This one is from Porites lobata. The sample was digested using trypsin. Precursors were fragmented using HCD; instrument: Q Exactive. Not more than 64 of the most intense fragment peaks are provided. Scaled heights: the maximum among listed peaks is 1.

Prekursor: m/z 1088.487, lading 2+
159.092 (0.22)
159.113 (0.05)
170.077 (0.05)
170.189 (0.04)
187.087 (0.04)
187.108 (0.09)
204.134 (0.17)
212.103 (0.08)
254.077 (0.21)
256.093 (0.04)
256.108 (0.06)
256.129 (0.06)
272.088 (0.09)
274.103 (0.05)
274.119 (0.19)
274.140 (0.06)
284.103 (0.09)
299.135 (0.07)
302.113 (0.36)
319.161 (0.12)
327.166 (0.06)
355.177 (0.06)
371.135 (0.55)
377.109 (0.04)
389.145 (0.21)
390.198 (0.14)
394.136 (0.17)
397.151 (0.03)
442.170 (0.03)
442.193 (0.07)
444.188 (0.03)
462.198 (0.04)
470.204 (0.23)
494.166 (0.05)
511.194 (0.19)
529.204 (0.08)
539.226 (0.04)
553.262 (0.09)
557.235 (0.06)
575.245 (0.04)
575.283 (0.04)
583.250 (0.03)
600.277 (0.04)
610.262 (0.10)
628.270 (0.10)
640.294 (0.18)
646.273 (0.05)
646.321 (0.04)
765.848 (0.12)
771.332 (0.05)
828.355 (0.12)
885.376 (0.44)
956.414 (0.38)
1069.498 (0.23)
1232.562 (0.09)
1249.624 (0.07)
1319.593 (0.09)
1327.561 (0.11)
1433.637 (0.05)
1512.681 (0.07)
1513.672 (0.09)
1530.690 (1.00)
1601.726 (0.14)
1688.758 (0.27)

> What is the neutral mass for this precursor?
Neutral mass: 2174.959 Da; formula: (m/z − 1.00728) × 2.

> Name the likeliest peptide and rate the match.
DWSVSAPNSYLAGGMSYADGK, probability 99%

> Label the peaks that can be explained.
ion	m/z
y2	204.134
y3	319.161
y4	390.198
y5	553.262
y6	640.294
y7	771.332
y8	828.355
y9	885.376
y10	956.414
y11	1069.498
y12	1232.562
y13	1319.593
y14	1433.637
y15	1530.690
y15++	765.848
y16	1601.726
y17	1688.758
b2	302.113
b3	389.145
b5	575.245
y2-NH3	187.108
y15-H2O	1512.681
y15-NH3	1513.672
b2-H2O	284.103
b3-H2O	371.135
b4-H2O	470.204
b5-H2O	557.235
b6-H2O	628.270
a2	274.119
internal PN	212.103
internal SAP	256.129
internal SVS	274.140
internal PNS	299.135
internal PNSY	462.198
internal PNSYL	575.283
internal PNSYLA	646.321
imm W	159.092

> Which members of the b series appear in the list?
b2, b3 and b5.

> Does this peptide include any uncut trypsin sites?
No, none.